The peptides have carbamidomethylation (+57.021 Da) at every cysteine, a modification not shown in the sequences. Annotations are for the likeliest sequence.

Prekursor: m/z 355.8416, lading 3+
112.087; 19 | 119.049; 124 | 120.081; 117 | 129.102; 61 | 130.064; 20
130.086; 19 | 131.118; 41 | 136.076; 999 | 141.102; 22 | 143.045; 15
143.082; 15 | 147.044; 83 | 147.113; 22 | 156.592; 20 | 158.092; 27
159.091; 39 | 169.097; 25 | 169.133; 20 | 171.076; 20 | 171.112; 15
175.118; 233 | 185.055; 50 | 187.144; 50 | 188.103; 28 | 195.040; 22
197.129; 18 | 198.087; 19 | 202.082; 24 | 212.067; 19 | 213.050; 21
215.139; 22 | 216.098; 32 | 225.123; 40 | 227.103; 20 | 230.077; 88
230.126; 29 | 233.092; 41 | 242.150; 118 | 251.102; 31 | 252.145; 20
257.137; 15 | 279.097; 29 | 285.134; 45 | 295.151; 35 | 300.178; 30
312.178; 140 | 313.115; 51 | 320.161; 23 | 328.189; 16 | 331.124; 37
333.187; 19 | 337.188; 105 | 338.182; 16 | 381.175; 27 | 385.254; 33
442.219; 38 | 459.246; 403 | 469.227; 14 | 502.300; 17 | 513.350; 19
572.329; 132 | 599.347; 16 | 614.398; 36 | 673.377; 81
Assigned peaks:
175.118: y1 +R
312.178: y2 +H
156.592: y2^2+
459.246: y3 +F
230.126: y3^2+
572.329: y4 +L
331.124: b3 +DQS
158.092: y1-NH3
295.151: y2-NH3
442.219: y3-NH3
313.115: b3-H2O
216.098: a2
233.092: internal SY-H2O
251.102: internal SY
257.137: internal FH-CO
285.134: internal FH
112.087: imm(R-NH3)
120.081: imm(F)
136.076: imm(Y)
Sequence: DQSYLFHR, probability 55%; or DQSYFLHR, probability 20%; or anything else, probability 25%
Two adjacent residues could be the other way round.
Observed mass: 1064.503 Da

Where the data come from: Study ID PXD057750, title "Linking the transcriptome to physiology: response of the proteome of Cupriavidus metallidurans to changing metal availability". The specimen is from Cupriavidus metallidurans CH34. Protease: trypsin. MS2 spectra: HCD, acquired on Orbitrap Exploris 480.